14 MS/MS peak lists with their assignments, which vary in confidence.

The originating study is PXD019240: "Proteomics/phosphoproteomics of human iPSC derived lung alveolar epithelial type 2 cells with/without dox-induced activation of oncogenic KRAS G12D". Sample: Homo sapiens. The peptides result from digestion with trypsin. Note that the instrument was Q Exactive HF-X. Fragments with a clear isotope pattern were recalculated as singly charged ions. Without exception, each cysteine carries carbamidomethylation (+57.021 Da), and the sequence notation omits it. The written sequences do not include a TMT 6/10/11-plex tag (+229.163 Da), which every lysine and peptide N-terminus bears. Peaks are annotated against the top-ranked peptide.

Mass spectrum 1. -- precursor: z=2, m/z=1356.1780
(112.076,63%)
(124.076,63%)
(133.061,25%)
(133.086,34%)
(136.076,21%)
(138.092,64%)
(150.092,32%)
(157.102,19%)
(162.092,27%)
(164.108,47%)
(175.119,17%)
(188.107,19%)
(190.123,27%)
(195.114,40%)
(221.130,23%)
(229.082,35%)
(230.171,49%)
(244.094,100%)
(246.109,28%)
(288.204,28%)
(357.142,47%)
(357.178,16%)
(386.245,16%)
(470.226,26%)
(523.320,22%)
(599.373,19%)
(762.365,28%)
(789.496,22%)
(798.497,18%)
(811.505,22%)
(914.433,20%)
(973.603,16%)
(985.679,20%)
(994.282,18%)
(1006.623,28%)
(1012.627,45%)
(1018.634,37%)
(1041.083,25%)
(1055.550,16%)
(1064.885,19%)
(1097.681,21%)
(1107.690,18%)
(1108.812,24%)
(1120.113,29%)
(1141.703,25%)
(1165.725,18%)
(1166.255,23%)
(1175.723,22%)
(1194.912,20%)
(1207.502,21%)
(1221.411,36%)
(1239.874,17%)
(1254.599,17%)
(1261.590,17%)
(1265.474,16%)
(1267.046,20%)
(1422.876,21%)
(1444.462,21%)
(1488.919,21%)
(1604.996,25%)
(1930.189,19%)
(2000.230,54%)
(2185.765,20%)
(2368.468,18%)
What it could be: not identified

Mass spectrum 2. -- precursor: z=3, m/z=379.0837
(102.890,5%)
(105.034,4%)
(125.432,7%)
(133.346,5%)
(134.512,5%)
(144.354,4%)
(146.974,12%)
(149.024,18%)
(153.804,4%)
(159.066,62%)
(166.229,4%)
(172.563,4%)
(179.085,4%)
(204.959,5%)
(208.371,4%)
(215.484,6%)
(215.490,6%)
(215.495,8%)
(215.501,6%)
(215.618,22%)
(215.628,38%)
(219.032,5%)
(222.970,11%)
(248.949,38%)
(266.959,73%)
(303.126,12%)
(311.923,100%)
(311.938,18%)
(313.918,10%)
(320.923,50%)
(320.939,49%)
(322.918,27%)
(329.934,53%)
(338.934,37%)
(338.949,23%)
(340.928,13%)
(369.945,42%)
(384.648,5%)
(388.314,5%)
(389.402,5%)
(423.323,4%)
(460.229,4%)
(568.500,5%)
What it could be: unassigned

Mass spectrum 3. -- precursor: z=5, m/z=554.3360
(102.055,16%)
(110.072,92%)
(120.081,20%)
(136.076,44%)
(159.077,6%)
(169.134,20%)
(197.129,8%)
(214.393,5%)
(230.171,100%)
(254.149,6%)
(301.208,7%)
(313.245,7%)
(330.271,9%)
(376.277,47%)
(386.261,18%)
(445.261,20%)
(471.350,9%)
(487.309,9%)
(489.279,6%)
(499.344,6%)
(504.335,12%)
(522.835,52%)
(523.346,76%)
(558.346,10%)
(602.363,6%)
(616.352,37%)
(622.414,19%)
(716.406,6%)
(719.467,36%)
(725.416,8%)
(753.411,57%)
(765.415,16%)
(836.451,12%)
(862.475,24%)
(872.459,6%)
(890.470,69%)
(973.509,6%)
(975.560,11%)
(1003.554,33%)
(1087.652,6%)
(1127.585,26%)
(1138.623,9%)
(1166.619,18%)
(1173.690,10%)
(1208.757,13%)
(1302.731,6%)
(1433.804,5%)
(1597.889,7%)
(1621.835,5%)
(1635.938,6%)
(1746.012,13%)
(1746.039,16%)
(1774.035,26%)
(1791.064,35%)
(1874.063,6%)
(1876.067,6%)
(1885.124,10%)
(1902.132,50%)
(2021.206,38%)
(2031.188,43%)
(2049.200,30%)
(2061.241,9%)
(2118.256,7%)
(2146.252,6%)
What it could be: none found

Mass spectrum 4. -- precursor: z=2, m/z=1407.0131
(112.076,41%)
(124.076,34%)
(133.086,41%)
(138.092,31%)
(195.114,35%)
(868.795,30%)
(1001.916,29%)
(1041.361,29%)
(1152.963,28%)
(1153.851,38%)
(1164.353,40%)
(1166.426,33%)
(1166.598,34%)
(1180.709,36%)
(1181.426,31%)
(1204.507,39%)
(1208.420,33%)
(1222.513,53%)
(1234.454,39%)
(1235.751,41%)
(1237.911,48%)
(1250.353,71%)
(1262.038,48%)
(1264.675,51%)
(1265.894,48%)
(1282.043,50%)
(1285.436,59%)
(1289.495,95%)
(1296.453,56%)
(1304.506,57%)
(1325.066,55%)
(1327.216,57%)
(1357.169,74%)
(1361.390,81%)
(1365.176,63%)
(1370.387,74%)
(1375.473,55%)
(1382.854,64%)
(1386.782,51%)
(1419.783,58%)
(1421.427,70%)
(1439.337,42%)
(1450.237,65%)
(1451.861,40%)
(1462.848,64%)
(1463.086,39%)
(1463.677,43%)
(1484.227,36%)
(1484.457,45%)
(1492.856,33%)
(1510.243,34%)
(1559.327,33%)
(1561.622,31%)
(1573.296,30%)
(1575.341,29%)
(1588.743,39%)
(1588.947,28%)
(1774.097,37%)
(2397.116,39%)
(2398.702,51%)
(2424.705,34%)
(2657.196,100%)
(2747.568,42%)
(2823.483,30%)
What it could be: none found

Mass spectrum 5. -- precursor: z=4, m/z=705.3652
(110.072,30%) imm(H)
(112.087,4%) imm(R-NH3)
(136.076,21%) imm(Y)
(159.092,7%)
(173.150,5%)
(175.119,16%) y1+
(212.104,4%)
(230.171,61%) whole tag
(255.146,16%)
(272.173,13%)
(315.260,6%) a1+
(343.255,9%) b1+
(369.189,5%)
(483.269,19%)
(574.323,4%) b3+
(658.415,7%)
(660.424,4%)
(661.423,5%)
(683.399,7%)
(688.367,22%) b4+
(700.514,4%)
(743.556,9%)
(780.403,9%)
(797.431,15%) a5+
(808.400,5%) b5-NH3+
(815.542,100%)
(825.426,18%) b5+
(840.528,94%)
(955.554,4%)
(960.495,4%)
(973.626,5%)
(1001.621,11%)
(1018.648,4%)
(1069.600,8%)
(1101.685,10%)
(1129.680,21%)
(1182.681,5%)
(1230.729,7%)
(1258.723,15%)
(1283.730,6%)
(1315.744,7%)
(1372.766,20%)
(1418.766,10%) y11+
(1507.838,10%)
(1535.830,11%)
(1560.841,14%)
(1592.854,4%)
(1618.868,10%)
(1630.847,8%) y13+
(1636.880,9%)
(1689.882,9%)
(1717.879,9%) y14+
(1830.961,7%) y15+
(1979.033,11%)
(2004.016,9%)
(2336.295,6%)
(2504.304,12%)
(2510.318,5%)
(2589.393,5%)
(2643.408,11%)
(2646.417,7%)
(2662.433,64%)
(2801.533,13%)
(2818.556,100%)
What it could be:
1. ICANHYISPDMKLTPNAGSDR - 90%
Theoretical neutral mass: 2817.4308 Da

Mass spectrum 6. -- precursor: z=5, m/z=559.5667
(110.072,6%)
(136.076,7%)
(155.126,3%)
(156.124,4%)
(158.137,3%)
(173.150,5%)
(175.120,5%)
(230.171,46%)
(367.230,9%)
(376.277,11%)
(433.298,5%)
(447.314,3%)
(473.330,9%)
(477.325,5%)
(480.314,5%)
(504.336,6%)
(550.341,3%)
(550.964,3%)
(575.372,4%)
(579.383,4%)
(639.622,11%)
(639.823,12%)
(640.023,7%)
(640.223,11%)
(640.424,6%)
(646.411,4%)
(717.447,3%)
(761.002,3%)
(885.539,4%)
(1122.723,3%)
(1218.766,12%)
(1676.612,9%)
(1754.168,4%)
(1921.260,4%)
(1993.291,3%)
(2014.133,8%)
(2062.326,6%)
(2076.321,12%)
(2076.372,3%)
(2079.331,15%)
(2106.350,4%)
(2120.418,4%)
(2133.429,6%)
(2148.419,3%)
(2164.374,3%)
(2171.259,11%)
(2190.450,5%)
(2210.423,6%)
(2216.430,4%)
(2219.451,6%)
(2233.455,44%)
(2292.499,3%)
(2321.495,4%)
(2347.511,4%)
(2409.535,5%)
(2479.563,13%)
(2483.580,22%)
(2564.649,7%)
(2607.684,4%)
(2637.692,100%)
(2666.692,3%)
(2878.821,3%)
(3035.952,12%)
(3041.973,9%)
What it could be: no peptide assigned

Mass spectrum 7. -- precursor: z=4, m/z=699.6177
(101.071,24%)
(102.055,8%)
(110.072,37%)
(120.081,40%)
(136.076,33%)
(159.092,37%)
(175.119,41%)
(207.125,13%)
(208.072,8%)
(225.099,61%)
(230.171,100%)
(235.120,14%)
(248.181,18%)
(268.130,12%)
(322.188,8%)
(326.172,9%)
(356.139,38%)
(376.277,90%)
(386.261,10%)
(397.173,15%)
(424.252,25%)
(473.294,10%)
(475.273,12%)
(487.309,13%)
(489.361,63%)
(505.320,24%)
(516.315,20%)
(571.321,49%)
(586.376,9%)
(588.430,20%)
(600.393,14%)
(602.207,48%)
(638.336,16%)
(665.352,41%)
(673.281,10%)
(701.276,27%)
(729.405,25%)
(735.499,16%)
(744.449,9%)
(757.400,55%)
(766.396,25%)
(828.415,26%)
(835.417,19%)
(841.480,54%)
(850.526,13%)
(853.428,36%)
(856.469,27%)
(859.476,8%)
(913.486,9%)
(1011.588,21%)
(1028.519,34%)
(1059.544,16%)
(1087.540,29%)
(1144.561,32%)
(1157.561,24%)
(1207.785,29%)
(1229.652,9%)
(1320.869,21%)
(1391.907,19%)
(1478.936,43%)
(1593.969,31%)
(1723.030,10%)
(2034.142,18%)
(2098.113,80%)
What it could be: unassigned

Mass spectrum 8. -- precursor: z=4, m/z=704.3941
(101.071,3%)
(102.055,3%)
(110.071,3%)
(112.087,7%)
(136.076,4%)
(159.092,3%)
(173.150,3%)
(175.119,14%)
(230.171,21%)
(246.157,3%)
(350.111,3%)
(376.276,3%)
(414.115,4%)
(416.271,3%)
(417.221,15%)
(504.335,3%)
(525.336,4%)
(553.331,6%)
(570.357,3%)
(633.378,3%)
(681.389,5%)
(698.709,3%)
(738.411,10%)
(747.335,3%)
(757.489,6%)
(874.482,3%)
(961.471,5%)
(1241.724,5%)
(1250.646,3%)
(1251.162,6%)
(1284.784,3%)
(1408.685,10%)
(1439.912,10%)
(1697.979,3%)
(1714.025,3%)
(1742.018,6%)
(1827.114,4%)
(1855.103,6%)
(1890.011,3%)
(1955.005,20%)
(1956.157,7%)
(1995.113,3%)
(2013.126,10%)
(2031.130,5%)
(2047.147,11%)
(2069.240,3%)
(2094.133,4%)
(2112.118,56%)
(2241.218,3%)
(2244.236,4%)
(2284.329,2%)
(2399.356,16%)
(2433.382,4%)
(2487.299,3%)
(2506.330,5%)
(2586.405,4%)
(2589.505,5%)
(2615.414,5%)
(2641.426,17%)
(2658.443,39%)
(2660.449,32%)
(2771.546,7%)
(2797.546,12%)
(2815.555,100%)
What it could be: unidentified

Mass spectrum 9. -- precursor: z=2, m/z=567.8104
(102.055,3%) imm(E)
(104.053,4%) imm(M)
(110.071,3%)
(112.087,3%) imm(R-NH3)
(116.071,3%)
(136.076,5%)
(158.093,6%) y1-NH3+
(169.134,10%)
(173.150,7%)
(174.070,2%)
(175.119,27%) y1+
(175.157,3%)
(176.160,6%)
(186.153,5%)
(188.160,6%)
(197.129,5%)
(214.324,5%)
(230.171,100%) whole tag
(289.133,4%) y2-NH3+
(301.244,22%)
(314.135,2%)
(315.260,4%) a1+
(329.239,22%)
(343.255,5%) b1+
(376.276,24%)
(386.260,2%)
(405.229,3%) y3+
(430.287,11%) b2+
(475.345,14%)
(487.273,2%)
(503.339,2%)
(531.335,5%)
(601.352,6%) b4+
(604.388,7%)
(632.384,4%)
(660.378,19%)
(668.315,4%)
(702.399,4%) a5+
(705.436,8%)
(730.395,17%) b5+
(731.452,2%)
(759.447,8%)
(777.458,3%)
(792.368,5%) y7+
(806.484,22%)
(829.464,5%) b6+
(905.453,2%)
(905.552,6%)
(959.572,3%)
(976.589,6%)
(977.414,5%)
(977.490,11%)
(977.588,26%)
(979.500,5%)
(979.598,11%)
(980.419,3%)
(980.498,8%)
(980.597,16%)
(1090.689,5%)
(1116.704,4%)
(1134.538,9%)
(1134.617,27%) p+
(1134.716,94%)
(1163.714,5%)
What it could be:
1. LSNGEVMR - 75%
2. other - 25%

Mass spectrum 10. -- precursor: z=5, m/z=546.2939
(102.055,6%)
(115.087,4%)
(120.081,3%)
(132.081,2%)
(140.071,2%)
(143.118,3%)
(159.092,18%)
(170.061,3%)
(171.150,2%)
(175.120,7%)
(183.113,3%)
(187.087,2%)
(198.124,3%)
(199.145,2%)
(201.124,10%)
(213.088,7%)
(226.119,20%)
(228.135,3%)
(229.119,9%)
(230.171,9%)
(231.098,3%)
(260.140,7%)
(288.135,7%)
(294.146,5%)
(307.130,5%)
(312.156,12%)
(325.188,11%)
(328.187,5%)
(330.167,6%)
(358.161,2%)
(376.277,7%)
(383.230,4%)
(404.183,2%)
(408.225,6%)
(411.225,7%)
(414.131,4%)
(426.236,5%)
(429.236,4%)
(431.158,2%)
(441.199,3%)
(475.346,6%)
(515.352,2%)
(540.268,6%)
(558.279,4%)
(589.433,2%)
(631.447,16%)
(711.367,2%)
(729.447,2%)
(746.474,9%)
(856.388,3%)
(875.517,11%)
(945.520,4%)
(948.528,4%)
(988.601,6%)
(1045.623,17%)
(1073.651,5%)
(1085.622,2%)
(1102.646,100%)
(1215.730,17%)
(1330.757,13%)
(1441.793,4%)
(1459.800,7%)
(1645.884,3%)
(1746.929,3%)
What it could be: no confident match

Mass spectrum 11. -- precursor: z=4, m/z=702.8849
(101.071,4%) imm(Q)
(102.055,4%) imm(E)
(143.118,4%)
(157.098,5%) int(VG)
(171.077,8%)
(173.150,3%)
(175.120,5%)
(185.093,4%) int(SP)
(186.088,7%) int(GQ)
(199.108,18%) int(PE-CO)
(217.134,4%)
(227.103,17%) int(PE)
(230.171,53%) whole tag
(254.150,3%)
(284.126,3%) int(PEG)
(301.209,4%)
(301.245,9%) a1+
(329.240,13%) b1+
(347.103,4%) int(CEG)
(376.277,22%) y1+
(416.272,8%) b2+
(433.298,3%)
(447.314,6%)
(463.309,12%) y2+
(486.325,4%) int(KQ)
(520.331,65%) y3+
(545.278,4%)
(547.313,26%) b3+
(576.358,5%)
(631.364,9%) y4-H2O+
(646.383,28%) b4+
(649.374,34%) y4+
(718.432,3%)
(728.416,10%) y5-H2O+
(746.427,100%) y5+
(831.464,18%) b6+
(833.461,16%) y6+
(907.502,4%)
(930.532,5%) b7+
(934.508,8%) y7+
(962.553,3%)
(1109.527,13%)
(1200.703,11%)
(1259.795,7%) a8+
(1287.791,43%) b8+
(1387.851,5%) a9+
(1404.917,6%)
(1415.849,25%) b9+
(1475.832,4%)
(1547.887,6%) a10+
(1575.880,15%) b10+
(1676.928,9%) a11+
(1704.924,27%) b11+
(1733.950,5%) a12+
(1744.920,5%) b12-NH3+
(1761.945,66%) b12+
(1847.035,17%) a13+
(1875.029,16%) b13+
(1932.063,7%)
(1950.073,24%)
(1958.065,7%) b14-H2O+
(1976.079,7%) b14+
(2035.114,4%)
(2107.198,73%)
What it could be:
1. VSMVGQVKQCEGITSPEGSK - 99%
Theoretical neutral mass: 2807.5130 Da

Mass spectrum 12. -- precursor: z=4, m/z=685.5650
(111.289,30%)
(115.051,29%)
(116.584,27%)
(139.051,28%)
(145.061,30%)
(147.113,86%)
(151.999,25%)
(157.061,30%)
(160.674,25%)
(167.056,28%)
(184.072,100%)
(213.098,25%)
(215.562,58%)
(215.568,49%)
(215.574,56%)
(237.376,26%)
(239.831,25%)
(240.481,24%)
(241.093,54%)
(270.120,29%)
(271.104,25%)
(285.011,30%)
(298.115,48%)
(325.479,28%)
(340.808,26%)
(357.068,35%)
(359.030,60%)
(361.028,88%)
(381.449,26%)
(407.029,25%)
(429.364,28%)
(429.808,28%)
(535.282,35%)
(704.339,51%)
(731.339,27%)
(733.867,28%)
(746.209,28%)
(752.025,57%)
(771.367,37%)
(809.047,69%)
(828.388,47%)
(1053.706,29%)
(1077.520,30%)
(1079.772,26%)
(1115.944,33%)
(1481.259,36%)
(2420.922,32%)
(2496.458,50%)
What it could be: no confident match

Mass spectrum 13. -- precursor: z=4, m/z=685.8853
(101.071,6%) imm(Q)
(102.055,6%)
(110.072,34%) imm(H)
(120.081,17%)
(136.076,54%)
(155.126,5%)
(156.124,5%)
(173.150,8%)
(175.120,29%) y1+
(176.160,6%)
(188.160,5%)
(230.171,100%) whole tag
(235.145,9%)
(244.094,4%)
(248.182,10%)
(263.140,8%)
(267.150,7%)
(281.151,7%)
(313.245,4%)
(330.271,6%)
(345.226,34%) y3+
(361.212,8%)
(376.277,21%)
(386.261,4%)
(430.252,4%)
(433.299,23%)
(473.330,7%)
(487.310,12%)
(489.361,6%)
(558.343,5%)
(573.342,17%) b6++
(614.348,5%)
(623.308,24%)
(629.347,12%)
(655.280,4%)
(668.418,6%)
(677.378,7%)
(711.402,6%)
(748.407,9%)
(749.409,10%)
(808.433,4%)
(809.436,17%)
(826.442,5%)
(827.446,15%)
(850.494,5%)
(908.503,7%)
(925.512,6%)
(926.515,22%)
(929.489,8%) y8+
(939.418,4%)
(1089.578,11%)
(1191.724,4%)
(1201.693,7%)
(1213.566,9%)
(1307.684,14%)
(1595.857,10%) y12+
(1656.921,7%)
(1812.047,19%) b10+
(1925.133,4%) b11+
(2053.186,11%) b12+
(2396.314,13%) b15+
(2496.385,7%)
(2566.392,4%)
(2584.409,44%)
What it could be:
1. LACKVDGHKDIQMPDGIR - 90%
Theoretical neutral mass: 2739.5133 Da

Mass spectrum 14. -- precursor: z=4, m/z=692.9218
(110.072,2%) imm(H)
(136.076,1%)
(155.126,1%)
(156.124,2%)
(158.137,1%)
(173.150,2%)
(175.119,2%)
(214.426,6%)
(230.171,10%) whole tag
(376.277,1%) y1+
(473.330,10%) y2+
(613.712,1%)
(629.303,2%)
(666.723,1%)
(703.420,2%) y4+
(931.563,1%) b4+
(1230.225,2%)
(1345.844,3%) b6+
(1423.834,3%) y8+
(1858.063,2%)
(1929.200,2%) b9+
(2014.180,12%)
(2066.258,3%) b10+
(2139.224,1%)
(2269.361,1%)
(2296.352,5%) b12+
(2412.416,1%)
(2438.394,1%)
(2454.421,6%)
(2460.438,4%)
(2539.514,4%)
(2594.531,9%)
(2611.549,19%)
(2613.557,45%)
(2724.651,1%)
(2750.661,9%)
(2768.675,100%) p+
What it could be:
1. KSQEGKPKEHTEPK - 90%
Theoretical neutral mass: 2767.6570 Da